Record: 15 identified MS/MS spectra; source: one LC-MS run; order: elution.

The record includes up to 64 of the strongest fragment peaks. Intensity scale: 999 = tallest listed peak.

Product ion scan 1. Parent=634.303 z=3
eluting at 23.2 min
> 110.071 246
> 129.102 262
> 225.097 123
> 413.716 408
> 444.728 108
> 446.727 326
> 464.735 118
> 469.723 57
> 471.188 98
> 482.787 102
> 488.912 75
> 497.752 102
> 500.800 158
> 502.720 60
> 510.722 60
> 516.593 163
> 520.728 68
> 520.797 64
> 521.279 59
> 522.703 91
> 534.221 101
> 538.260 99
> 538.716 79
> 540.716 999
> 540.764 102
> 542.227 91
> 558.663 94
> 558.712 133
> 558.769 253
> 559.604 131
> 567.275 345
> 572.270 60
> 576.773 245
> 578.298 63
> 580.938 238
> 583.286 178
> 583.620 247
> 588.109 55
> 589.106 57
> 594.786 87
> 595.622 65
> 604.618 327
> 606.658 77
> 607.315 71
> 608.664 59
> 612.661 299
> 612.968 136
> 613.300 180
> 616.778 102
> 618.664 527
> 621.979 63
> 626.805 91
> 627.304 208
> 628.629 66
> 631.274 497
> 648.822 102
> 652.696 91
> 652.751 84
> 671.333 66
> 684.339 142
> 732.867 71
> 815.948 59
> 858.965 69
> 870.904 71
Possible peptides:
1. RRGNVAGDSKNDPPM[+15.9949]EAA - 90%
Matched intensity: 25%
Precursor neutral mass: 1899.887 Da
Fragment ions: {"y5": 534.22, "y6": 631.27, "b8^2+": 413.72, "b10^2+": 521.28, "b11^2+": 578.30, "b13^2+": 684.34, "b14^2+": 732.87, "b16^2+": 870.90, "y6-CH4SO": 567.28, "b12-H2O^2+": 626.81, "b12-NH3^2+": 627.30, "precursor-CH4SO^3+": 612.97, "precursor-NH3^3+": 628.63, "precursor-CH4SO^3+ 13C": 613.30}

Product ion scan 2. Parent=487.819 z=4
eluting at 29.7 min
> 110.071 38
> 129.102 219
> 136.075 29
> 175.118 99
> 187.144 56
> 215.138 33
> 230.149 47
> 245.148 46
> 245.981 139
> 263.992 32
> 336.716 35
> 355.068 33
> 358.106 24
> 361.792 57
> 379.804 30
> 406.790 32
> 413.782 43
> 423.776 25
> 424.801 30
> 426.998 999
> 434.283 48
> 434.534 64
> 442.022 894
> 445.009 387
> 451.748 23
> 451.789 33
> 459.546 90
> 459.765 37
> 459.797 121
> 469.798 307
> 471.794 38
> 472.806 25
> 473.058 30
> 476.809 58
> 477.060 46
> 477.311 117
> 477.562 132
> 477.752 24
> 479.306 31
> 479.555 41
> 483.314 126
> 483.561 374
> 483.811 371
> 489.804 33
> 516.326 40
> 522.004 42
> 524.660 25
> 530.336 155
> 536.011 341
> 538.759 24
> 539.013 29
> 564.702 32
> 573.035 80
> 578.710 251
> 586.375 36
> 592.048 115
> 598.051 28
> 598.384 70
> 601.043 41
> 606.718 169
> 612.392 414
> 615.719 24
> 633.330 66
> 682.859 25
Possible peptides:
1. ITKPAIRRLARRGGVKR - 90%
Matched intensity: 34%
Precursor neutral mass: 1947.247 Da
Fragment ions: {"y1": 175.12, "y5": 516.33, "y6^2+": 336.72, "y14^3+": 536.01, "y15^3+": 578.71, "y15^4+": 434.28, "y16^3+": 612.39, "y16^4+": 459.55, "b2": 215.14, "b16^3+": 592.05, "a2": 187.14, "precursor-H2O^4+": 483.31, "precursor-NH3^4+": 483.56, "y15^4+ 13C": 434.53, "y16^4+ 13C": 459.80, "precursor-NH3^4+ 13C": 483.81}

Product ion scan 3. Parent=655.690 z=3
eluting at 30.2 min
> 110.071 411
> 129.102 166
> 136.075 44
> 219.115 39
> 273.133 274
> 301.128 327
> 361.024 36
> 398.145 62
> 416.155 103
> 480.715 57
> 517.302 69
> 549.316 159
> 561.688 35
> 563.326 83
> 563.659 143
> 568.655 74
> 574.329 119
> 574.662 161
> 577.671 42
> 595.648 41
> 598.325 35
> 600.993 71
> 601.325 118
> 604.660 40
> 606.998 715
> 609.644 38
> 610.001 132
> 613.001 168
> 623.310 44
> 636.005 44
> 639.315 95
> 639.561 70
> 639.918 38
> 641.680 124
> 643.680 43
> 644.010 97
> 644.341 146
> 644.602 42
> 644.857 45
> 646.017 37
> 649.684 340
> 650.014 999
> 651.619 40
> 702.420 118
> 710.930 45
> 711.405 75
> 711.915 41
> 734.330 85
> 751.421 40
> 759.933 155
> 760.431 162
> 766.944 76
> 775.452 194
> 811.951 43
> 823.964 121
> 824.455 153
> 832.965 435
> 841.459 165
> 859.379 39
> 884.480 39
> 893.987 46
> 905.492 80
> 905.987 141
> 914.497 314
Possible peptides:
1. HYDKILAHSRIRGRDQ - 90%
Matched intensity: 53%
Precursor neutral mass: 1964.048 Da
Fragment ions: {"y10^2+": 598.33, "y12^2+": 711.41, "y13^2+": 775.45, "y13^3+": 517.30, "y14^2+": 832.97, "y15^2+": 914.50, "y15^3+": 610.00, "b2": 301.13, "b3": 416.16, "b7": 841.46, "y13-NH3^2+": 766.94, "y14-H2O^2+": 823.96, "y14-NH3^2+": 824.46, "y15-H2O^2+": 905.49, "y15-NH3^2+": 905.99, "b3-H2O": 398.15, "a2": 273.13, "precursor-H2O^3+": 649.68, "precursor-NH3^3+": 650.01, "Imm-H": 110.07, "Imm-Y": 136.08}

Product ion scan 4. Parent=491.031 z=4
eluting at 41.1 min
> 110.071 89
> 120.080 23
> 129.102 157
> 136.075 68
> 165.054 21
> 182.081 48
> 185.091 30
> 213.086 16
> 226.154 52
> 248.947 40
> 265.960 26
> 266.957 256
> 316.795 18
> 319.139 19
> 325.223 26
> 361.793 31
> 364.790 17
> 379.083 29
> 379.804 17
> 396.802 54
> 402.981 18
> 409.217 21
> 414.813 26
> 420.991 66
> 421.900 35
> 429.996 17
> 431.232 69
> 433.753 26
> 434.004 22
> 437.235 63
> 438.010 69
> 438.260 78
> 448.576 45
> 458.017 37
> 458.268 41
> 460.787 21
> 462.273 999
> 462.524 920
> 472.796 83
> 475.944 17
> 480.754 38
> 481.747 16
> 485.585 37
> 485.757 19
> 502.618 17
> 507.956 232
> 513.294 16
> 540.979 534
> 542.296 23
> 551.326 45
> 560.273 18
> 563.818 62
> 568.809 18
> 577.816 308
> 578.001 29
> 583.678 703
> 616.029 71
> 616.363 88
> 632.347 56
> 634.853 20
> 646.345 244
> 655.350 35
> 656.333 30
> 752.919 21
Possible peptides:
1. DPKVPRAGTLPLRSSRNP - 90%
Matched intensity: 58%
Precursor neutral mass: 1960.095 Da
Fragment ions: {"y5": 560.27, "y12^2+": 634.85, "y14^3+": 507.96, "y15^3+": 540.98, "y16^3+": 583.68, "y16^4+": 438.01, "y17^4+": 462.27, "b2": 213.09, "b16^3+": 578.00, "y14-NH3^2+": 752.92, "a2": 185.09, "int(PKV)": 325.22, "y16^4+ 13C": 438.26, "y17^4+ 13C": 462.52}

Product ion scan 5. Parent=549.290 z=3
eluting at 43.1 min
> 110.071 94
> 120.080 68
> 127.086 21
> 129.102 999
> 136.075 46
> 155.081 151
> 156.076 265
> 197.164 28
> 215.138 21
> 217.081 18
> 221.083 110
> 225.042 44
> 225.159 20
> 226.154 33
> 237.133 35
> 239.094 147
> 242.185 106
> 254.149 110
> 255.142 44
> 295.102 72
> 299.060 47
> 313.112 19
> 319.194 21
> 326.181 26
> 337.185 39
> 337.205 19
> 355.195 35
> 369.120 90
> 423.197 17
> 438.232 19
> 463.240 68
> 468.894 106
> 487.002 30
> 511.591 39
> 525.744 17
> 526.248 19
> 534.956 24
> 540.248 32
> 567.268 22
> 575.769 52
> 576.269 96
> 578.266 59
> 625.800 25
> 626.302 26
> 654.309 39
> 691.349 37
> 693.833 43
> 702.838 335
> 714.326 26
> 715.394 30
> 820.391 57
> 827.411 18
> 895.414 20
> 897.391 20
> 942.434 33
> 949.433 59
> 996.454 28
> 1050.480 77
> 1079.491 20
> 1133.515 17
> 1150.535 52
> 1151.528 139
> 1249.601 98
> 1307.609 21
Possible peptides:
1. IKPGVTTEEIDHAVH - 99%
Matched intensity: 45%
Precursor neutral mass: 1644.848 Da
Fragment ions: {"y1": 156.08, "y2": 255.14, "y3": 326.18, "y4": 463.24, "y5": 578.27, "y6": 691.35, "y7": 820.39, "y8": 949.43, "y9": 1050.48, "y9^2+": 525.74, "y10": 1151.53, "y10^2+": 576.27, "y11^2+": 625.80, "y12": 1307.61, "y12^2+": 654.31, "y13^2+": 702.84, "y13^3+": 468.89, "y14^3+": 511.59, "b2": 242.19, "y2-H2O": 237.13, "y10-H2O": 1133.52, "y10-H2O^2+": 567.27, "y13-H2O^2+": 693.83, "b2-NH3": 225.16, "int(PGV)": 254.15, "int(PGVT)": 355.20, "int(DHAV)": 423.20, "Imm-H": 110.07, "y9^2+ 13C": 526.25, "y11^2+ 13C": 626.30}

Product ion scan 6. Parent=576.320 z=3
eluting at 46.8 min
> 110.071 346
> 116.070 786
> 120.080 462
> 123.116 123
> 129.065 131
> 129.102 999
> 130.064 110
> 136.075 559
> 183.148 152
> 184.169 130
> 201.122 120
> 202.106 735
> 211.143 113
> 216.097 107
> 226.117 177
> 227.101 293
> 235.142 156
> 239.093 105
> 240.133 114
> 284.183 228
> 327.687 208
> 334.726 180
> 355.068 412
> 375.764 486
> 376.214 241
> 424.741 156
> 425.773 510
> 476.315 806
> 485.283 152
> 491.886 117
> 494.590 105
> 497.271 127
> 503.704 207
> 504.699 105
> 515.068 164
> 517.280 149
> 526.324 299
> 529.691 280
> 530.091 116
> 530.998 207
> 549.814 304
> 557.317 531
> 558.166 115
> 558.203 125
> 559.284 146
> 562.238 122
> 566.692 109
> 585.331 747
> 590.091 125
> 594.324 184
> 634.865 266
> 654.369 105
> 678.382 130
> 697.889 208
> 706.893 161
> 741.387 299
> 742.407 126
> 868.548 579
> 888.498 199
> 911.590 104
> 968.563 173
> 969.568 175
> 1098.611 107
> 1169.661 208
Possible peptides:
1. AEKGVRTLTAAAVSGAQP - 90%
Matched intensity: 22%
Precursor neutral mass: 1725.938 Da
Fragment ions: {"y1": 116.07, "b7": 742.41, "b11": 1098.61, "b11^2+": 549.81, "b12": 1169.66, "b12^2+": 585.33, "b13^2+": 634.87, "b14^2+": 678.38, "b15^2+": 706.89, "y2-H2O": 226.12, "y2-NH3": 227.10, "b15-H2O^2+": 697.89, "int(SGA)": 216.10}

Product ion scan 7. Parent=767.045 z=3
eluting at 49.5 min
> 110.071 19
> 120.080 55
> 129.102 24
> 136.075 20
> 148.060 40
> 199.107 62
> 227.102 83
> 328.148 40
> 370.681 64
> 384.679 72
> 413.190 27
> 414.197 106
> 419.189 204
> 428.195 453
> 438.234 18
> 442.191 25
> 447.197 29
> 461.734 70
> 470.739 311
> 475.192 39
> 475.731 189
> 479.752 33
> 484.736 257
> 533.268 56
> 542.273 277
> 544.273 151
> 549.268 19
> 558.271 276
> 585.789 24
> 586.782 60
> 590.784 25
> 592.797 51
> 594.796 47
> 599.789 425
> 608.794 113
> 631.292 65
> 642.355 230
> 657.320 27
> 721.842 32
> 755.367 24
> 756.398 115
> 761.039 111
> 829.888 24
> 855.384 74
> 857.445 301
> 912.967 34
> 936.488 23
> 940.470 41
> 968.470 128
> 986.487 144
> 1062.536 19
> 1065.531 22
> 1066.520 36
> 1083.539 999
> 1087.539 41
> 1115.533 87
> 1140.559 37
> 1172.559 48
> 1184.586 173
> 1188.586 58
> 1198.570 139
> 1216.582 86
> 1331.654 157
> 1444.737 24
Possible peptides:
1. [-17.0265]-QEPHRHSIFTPETNPRAGLE - 99%
Matched intensity: 84%
Precursor neutral mass: 2298.113 Da
Fragment ions: {"y1": 148.06, "y6": 642.36, "y7": 756.40, "y8": 857.45, "y9": 986.49, "y10": 1083.54, "y10^2+": 542.27, "y11": 1184.59, "y11^2+": 592.80, "y12": 1331.65, "y13": 1444.74, "y16^2+": 912.97, "b4": 475.19, "b5": 631.29, "b6^2+": 384.68, "b7": 855.38, "b7^2+": 428.20, "b8": 968.47, "b8^2+": 484.74, "b9": 1115.53, "b9^2+": 558.27, "b10": 1216.58, "b10^2+": 608.79, "b11^2+": 657.32, "b12^2+": 721.84, "y10-H2O": 1065.53, "y10-NH3": 1066.52, "y10-H2O^2+": 533.27, "b7-H2O^2+": 419.19, "b8-H2O^2+": 475.73, "b9-H2O^2+": 549.27, "b10-H2O": 1198.57, "b10-H2O^2+": 599.79, "a4": 447.20, "a8": 940.47, "a9": 1087.54, "a10": 1188.59, "precursor-H2O^3+": 761.04, "int(TP)": 199.11, "int(EP)": 227.10, "int(TPE)": 328.15, "int(PETN)": 442.19, "Imm-H": 110.07, "Imm-F": 120.08}

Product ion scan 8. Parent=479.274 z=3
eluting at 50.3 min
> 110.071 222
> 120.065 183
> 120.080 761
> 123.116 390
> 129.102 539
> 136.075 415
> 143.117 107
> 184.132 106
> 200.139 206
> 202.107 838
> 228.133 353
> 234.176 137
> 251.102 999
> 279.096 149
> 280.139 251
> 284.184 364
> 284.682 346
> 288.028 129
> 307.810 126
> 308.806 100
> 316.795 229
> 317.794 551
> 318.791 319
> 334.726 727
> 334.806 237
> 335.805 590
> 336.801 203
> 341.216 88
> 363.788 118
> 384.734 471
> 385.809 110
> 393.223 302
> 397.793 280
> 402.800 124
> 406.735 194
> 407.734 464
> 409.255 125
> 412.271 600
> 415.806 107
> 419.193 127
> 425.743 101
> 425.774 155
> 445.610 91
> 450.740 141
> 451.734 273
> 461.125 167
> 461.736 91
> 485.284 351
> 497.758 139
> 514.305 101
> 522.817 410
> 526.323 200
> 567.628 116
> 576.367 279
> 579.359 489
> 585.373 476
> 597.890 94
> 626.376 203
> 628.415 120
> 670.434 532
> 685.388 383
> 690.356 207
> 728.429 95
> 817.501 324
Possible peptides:
1. DYINIFPKRKAA - 90%
Matched intensity: 24%
Precursor neutral mass: 1434.800 Da
Fragment ions: {"y6": 670.43, "y7": 817.50, "y7^2+": 409.26, "y9^2+": 522.82, "y10^2+": 579.36, "b2": 279.10, "y9-NH3^2+": 514.31, "a2": 251.10, "int(INI)": 341.22, "Imm-F": 120.08, "Imm-Y": 136.08}

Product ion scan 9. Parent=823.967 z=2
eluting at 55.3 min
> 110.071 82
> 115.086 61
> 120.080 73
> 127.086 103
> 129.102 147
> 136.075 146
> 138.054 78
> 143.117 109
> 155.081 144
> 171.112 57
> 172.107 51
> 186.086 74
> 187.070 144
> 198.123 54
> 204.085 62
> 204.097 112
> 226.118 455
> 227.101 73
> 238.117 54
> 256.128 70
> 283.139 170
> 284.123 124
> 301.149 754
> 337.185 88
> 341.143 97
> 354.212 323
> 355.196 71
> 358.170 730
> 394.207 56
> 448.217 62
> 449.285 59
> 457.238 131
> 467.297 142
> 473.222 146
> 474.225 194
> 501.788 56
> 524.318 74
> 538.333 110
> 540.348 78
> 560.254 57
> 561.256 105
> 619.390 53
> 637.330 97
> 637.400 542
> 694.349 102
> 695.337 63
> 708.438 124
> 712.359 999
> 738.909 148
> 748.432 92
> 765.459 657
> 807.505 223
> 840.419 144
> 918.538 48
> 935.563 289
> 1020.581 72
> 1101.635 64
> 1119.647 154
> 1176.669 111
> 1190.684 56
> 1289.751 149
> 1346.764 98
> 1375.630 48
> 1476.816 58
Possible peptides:
1. GIPQKIAVQPGTVGPQG - 99%
Matched intensity: 71%
Precursor neutral mass: 1645.919 Da
Fragment ions: {"y2": 204.10, "y3": 301.15, "y4": 358.17, "y5": 457.24, "y8": 712.36, "y9": 840.42, "y15": 1476.82, "y15^2+": 738.91, "b2": 171.11, "b5": 524.32, "b6": 637.40, "b7": 708.44, "b8": 807.51, "b9": 935.56, "b12": 1190.68, "b13": 1289.75, "b14": 1346.76, "y2-H2O": 186.09, "y2-NH3": 187.07, "y3-H2O": 283.14, "y3-NH3": 284.12, "y4-NH3": 341.14, "y8-H2O": 694.35, "y8-NH3": 695.34, "b6-H2O": 619.39, "b9-NH3": 918.54, "a2": 143.12, "int(PG-CO)": 127.09, "int(PG)": 155.08, "int(PQ-CO)": 198.12, "int(PQ)": 226.12, "int(PGT-H2O)": 238.12, "int(PGT)": 256.13, "int(PQK)": 354.21, "int(PGTV)": 355.20, "int(IPQK)": 467.30, "int(PQKIA)": 538.33}

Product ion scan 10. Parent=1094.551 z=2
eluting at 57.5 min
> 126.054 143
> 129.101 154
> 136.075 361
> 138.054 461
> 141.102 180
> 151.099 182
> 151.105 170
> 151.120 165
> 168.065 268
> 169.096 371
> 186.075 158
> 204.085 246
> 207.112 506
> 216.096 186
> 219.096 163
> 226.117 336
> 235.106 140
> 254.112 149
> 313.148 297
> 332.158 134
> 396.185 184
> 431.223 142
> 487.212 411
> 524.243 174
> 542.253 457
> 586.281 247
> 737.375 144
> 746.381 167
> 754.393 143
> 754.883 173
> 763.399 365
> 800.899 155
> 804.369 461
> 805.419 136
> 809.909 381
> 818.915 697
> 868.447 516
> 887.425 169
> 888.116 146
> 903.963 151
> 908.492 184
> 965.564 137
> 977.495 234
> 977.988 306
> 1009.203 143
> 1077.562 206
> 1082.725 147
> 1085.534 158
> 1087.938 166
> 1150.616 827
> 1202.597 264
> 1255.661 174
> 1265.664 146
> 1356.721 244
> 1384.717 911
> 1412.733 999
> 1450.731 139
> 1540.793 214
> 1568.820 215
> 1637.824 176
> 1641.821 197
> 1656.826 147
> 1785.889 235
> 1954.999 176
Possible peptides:
1. AYPAGSTQPIRIEPSSSQVAE - 99%
Matched intensity: 43%
Precursor neutral mass: 2187.087 Da
Fragment ions: {"y2": 219.10, "y8": 804.37, "y11": 1202.60, "y13": 1412.73, "y14": 1540.79, "y15": 1641.82, "y17": 1785.89, "y19^2+": 977.50, "b2": 235.11, "b3": 332.16, "b13": 1384.72, "b16-H2O": 1637.82, "a2": 207.11, "a13": 1356.72, "precursor-H2O^2+": 1085.53, "int(AGS)": 216.10, "int(PAG)": 226.12, "int(PAGS)": 313.15, "int(PSSSQ)": 487.21, "int(PAGSTQ)": 542.25, "int(PSSSQV)": 586.28, "Imm-Y": 136.08}

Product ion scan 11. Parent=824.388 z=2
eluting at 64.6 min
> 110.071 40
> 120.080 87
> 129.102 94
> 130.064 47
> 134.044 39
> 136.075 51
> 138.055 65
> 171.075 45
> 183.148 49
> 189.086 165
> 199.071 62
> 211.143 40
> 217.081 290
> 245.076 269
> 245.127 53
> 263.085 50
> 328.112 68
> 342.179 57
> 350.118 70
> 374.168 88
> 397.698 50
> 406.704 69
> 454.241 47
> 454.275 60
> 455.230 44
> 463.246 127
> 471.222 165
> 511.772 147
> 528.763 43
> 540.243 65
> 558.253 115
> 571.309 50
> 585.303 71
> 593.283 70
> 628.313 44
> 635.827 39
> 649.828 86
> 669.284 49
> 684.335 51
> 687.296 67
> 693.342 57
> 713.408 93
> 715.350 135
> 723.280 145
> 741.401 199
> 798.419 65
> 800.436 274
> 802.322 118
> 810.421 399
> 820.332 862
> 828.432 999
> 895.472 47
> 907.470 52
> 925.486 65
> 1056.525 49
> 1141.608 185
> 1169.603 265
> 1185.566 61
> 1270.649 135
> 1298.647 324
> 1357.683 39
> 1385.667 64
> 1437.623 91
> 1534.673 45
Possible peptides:
1. LPSRTWSPPFESED - 99%
Matched intensity: 86%
Precursor neutral mass: 1646.761 Da
Fragment ions: {"y1": 134.04, "y2": 263.09, "y3": 350.12, "y6": 723.28, "y7": 820.33, "y12": 1437.62, "y13": 1534.67, "b2": 211.14, "b4": 454.28, "b6": 741.40, "b7": 828.43, "b8": 925.49, "b8^2+": 463.25, "b9^2+": 511.77, "b10": 1169.60, "b10^2+": 585.30, "b11": 1298.65, "b11^2+": 649.83, "b12": 1385.67, "b12^2+": 693.34, "y2-H2O": 245.08, "y7-H2O": 802.32, "b7-H2O": 810.42, "b8-H2O": 907.47, "b8-H2O^2+": 454.24, "b12-H2O^2+": 684.34, "a2": 183.15, "a6": 713.41, "a7": 800.44, "a10": 1141.61, "a11": 1270.65, "a12": 1357.68, "int(ES-CO)": 189.09, "int(ES-H2O)": 199.07, "int(ES)": 217.08, "int(PF)": 245.13, "int(PPF)": 342.18, "int(PFE)": 374.17, "int(PPFE)": 471.22, "int(PPFES)": 558.25, "int(PSRTW)": 628.31, "int(PPFESE)": 687.30, "int(PSRTWS)": 715.35, "Imm-F": 120.08}

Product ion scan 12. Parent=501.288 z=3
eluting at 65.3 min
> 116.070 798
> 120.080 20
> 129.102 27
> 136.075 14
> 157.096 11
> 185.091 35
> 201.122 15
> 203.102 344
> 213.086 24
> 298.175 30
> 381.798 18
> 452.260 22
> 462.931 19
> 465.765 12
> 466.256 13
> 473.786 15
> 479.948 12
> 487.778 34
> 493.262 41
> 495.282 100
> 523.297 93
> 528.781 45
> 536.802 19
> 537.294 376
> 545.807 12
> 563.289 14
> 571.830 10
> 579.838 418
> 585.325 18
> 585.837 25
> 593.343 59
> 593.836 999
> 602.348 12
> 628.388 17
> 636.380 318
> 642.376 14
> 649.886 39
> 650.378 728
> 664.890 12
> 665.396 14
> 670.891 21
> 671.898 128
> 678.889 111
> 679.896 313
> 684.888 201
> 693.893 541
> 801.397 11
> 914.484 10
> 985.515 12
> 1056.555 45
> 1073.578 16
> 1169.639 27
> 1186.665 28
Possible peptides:
1. SGPRRYTIAALLSP - 90%
Matched intensity: 71%
Precursor neutral mass: 1500.842 Da
Fragment ions: {"y1": 116.07, "y2": 203.10, "b8^2+": 466.26, "b10": 1073.58, "b10^2+": 537.29, "b11": 1186.67, "b11^2+": 593.84, "b12^2+": 650.38, "b13^2+": 693.89, "y2-H2O": 185.09, "y3-H2O": 298.18, "y12-NH3^2+": 670.89, "b7-NH3": 801.40, "b8-NH3": 914.48, "b9-NH3": 985.52, "b9-NH3^2+": 493.26, "b10-NH3": 1056.56, "b10-NH3^2+": 528.78, "b11-NH3": 1169.64, "b11-NH3^2+": 585.33, "b13-H2O^2+": 684.89, "precursor-H2O^3+": 495.28, "int(LS)": 201.12, "Imm-Y": 136.08}

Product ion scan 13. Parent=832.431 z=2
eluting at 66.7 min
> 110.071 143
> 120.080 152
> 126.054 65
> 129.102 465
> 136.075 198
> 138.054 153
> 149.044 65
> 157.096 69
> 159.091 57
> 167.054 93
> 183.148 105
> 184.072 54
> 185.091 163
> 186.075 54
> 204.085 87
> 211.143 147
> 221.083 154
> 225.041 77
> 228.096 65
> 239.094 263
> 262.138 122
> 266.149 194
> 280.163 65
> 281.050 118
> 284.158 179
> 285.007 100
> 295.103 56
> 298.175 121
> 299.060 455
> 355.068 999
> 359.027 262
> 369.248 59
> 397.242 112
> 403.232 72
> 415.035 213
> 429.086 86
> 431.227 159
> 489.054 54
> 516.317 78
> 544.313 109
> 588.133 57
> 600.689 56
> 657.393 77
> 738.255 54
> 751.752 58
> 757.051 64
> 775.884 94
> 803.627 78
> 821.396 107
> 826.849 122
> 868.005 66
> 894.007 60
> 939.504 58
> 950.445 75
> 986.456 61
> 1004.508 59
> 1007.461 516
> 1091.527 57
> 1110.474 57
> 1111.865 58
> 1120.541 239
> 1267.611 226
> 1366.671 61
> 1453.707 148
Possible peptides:
1. IPSVFIGESSANSLKD - 99%
Matched intensity: 36%
Precursor neutral mass: 1662.847 Da
Fragment ions: {"y2": 262.14, "y8": 821.40, "y9": 950.45, "y10": 1007.46, "y11": 1120.54, "y12": 1267.61, "y13": 1366.67, "y14": 1453.71, "y15^2+": 775.88, "b2": 211.14, "b3": 298.18, "b4": 397.24, "b5": 544.31, "b6": 657.39, "b3-H2O": 280.16, "a2": 183.15, "a4": 369.25, "a5": 516.32, "int(PSV-H2O)": 266.15, "int(PSV)": 284.16, "int(PSVF)": 431.23, "Imm-F": 120.08}

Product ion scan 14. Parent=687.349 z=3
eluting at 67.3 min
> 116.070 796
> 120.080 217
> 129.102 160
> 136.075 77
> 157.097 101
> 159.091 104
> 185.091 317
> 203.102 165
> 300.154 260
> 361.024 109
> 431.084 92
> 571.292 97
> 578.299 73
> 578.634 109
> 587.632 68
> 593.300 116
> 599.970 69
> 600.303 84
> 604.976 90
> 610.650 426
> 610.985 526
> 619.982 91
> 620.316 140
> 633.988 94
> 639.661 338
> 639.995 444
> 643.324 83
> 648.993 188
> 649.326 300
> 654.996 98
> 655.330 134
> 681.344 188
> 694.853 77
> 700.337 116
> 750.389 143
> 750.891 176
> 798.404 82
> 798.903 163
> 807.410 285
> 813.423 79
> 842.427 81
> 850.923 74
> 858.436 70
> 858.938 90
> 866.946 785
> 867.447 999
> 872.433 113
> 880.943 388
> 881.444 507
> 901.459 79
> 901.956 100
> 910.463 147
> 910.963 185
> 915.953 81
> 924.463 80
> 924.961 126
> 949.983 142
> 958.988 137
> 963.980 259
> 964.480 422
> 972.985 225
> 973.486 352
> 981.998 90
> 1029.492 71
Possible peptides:
1. WDRELISERWKNFPSP - 99%
Matched intensity: 43%
Precursor neutral mass: 2059.025 Da
Fragment ions: {"y1": 116.07, "y2": 203.10, "y3": 300.15, "b5": 700.34, "b6": 813.42, "b8": 1029.49, "b9^2+": 593.30, "b11^2+": 750.39, "b12^2+": 807.41, "b13^2+": 880.94, "b15^2+": 972.99, "y2-H2O": 185.09, "b12-H2O^2+": 798.40, "b12-NH3^2+": 798.90, "b13-NH3^2+": 872.43, "b15-H2O^2+": 963.98, "b15-NH3^2+": 964.48, "precursor-H2O^3+": 681.34, "Imm-F": 120.08, "Imm-W": 159.09, "b11^2+ 13C": 750.89, "b13^2+ 13C": 881.44, "b15^2+ 13C": 973.49}

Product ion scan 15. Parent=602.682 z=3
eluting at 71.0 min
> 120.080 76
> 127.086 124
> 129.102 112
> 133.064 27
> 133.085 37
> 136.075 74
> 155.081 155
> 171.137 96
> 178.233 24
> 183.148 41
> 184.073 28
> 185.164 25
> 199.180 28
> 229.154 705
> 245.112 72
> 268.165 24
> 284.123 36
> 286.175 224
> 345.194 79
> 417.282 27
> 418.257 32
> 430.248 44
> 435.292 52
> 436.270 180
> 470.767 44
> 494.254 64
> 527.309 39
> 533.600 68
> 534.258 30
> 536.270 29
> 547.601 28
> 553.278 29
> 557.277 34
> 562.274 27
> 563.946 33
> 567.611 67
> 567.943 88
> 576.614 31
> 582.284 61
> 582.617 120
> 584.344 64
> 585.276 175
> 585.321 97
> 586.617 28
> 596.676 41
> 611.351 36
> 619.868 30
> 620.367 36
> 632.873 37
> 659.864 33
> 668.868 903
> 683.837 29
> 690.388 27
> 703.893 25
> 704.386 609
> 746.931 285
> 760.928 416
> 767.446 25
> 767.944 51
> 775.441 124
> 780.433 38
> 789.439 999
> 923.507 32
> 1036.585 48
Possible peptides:
1. LSRNRLAELPADALGPL - 90%
Matched intensity: 63%
Precursor neutral mass: 1805.024 Da
Fragment ions: {"y2": 229.15, "y3": 286.18, "y6": 585.32, "b8^2+": 470.77, "b9^2+": 527.31, "b11^2+": 611.35, "b12^2+": 668.87, "b13^2+": 704.39, "b14^2+": 760.93, "b15^2+": 789.44, "y3-H2O": 268.17, "b8-NH3": 923.51, "b9-NH3": 1036.59, "b12-H2O^2+": 659.86, "b15-H2O^2+": 780.43, "precursor-H2O^3+": 596.68, "int(GP-CO)": 127.09, "int(GP)": 155.08, "int(PAD)": 284.12}

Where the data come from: Sample species: Homo sapiens. HLA ligandomics of clear cell renal cell carcinoma tumors, paired non-tumor kidney tissue and benign tissues was used to find tumor-exclusive HLA-presented peptides. These were intersected with ccRCC-enriched pathway genes from transcriptomics to propose immunotherapy targets. Experimental condition: material: tumor tissue; clinical group: clear cell renal cell carcinoma; extract: HLA class II peptides (Tü39 and L243 immunoprecipitation). Undigested sample; no protease applied. Measured on LTQ Orbitrap (HCD).